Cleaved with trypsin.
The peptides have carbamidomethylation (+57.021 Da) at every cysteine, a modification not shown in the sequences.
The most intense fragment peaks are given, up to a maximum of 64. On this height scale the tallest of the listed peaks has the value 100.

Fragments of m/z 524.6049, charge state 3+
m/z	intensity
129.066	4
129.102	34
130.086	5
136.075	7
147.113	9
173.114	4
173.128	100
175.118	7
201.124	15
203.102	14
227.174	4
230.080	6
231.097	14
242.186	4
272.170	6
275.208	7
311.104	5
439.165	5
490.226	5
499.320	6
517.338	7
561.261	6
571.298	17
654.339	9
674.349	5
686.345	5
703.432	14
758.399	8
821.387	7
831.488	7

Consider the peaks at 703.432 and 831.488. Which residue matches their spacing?
A difference of 128.056 is observed; it matches glutamine (Q), residue mass 128.059.

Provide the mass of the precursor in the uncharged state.
1570.793 Da, which is the difference m/z − 1.00728 multiplied by 3.

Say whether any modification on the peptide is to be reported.
Yes (oxidation on M6).

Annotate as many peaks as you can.
ion	m/z
y1 +K	147.113
y2 +K	275.208
y4 +EL	517.338
y6 +SV	703.432
y7 +Q	831.488
y9++ +YM[+15.9949]	571.298
y11++ +TE	686.345
b2 +SL	201.124
y1-H2O	129.102
y1-NH3	130.086
y4-H2O	499.320
a2	173.128
int TE-CO	203.102
int TE	231.097
int LK	242.186
int YM[+15.9949]	311.104
int YM[+15.9949]Q	439.165
imm(Y)	136.075

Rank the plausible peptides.
SLTEYM[+15.9949]QSVELKK
Match probability: 99%

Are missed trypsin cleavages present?
1; cleavage was missed after K12.

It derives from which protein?
Kinesin heavy chain isoform 5A (KIF5A, Q12840), residues 642 to 654.

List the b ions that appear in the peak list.
b2.